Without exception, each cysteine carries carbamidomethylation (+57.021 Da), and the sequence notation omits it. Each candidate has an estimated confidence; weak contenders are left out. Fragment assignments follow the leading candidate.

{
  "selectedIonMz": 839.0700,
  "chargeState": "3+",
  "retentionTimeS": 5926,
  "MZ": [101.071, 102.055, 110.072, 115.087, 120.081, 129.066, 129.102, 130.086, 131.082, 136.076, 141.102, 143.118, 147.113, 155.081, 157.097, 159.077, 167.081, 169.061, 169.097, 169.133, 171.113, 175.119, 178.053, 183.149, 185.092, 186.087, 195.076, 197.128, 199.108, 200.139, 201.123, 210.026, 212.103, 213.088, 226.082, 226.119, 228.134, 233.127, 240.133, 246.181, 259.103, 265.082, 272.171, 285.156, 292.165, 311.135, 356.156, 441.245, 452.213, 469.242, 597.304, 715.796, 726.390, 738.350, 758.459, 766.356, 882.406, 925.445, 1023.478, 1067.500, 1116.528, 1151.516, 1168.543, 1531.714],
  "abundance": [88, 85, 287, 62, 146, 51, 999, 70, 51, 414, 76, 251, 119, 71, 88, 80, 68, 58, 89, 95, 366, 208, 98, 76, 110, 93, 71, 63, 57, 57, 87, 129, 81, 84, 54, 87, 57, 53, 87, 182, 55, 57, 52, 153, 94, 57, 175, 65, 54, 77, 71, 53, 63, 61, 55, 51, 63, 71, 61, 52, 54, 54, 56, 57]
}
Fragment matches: y(2) +KV 246.181, y(5) +GMY 597.304, y(8) +RGD 925.445, y(10) +QD 1168.543, y(13) +TYV 1531.714, y(13)^2 766.356, y(18)^2 1023.478, b(2) +VA 171.113, b(3) +N 285.156, b(5) +PS 469.242, y(10)-NH3 1151.516, b(5)-NH3 452.213, b(11)-NH3 1067.500, a(2) 143.118, a(5) 441.245, internal SGN 259.103, internal NPSG 356.156, immonium Q 101.071, immonium E 102.055, immonium Y 136.076
Ranked matches:
  VANPSGNLTETYVQDRGDGMYKV isolated at M+1	0.90
PTMs: none; Calculated mass: 2513.1857 Da; Bonds covered: 8 of 22; From protein: Filamin-A (FLNA, P21333); Taxon: Homo sapiens; Measured neutral mass: 2514.188 Da (M+1 peak); Order taken from the database: V1-A2, P4-S5, G6-E10, T11-V13, Q14-D15, R16-D18, G19-Y21, K22-V23

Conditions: Sample origin: Homo sapiens. Sample conditions: material: peripheral blood mononuclear cells; treatment: untreated control; extract: nuclear proteins; method: Q Exactive LC-MS/MS. Fragmentation technique: HCD.